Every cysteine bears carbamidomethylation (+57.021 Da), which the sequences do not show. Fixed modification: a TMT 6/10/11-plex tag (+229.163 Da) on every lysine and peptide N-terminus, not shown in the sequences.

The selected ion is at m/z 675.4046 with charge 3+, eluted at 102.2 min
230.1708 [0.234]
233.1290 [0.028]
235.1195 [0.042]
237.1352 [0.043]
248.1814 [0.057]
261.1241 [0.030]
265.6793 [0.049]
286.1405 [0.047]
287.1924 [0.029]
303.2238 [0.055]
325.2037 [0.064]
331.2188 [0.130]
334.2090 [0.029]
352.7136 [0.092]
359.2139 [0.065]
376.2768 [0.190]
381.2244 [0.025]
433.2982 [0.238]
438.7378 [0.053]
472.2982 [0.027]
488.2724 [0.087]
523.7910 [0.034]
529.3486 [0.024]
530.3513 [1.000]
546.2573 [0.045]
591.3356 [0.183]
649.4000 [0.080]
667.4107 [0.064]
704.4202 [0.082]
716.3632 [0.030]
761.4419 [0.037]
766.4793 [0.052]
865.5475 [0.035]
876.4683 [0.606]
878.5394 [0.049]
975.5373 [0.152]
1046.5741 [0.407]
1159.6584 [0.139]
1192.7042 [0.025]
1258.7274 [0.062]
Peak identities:
376.28 → y1
433.30 → y2
530.35 → y3
265.68 → y3++
667.41 → y4
334.21 → y4++
766.48 → y5
865.55 → y6
331.22 → b1
591.34 → b3
704.42 → b4
761.44 → b5
876.47 → b6
975.54 → b7
1046.57 → b8
1159.66 → b9
1258.73 → b10
649.40 → y4-H2O
303.22 → a1
233.13 → internal-PY-CO
235.12 → internal-HP
237.14 → internal-VH
261.12 → internal-PY
286.14 → internal-LGD
546.26 → internal-PYLGD
230.17 → cleaved tag
Rank 1: TPYLGDVAIVVHPGK
Confidence: confident, 99%
Could also be: -
Mods: only the fixed ones
Chemical formula: C89[13C]8H156N20[15N]2O24
Calculated mass: 2023.1872 Da
Explained intensity: 86%
Backbone bonds with an ion: 13 of 14
Source protein: Dihydropyrimidinase-related protein 5 (Dpysl5, Q9EQF6)
Residues: 490-504
Species: Mus musculus
Neutral mass: 2023.192 Da
Stretches of unproven order: P2-Y3

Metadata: Taxon: Mus musculus. Digestion: trypsin. The instrument used was Orbitrap Fusion Lumos.